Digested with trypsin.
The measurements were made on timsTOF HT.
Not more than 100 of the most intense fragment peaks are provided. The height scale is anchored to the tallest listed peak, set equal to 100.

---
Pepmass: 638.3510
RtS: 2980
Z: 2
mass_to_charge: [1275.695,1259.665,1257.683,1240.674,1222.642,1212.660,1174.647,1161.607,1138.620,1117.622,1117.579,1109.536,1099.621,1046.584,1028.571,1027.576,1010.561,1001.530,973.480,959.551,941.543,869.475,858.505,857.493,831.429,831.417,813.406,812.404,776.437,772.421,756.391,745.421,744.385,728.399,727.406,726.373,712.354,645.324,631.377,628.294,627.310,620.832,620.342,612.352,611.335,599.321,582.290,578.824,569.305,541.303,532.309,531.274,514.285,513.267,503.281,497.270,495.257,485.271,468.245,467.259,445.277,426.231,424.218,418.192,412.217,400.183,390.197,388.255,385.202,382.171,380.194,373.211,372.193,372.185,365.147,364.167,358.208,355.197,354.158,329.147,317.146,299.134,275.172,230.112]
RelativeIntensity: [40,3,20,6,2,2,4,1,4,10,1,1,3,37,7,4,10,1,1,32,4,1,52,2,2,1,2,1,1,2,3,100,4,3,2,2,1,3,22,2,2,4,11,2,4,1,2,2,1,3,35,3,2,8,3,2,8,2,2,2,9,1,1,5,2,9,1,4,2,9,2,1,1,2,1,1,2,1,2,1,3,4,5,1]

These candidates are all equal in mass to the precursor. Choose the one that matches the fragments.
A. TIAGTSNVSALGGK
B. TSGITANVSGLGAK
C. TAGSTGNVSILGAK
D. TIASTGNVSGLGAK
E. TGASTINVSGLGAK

TGASTINVSGLGAK (E). Matching the b and y ions to the spectrum gives 11 for A, 13 for B, 10 for C, 13 for D and 20 for E.

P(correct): 0.99
Interpreted peaks: 230.112 b3; 275.172 y3; 299.134 b4-H2O; 317.146 b4; 373.211 y8^2; 388.255 y4; 390.197 a5; 400.183 b5-H2O; 418.192 b5; 445.277 y5; 503.281 a6; 513.267 b6-H2O; 531.274 b6; 532.309 y6; 578.824 y13-H2O^2; 627.310 b7-H2O; 628.294 b7-NH3; 631.377 y7; 645.324 b7; 726.373 b8-H2O; 727.406 y8-H2O; 728.399 y8-NH3; 744.385 b8; 745.421 y8; 813.406 b9-H2O; 831.417 b9; 858.505 y9; 941.543 y10-H2O; 959.551 y10; 1001.530 b11; 1028.571 y11-H2O; 1046.584 y11; 1099.621 y12-H2O; 1117.622 y12; 1174.647 y13; 1275.695 prec